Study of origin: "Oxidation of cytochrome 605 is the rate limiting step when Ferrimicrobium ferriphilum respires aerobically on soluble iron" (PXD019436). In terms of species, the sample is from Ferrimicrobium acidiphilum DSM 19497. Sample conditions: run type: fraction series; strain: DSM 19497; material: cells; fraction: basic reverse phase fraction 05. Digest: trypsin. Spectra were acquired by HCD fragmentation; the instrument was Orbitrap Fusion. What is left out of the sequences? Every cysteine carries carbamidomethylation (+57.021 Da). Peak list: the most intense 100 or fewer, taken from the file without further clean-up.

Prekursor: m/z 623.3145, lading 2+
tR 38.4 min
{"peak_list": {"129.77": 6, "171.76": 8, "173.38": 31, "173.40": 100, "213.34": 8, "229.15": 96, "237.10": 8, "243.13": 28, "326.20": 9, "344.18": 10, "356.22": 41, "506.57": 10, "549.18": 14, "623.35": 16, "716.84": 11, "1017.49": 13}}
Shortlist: {"IEIIGSSSDDPL": "90%"}
Modified residues: none
Chemical formula: C53H88N12O22
Precursor error: +0.7 ppm
Backbone bonds with an ion: 4 of 11
Neutral mass: 1244.614 Da
Termini: one end was not made by the enzyme
Residues the ladder does not order: I1-E2, I4-D9, P11-L12
Annotation:
y2 229.15
y3 344.18
b2 243.13
b3 356.22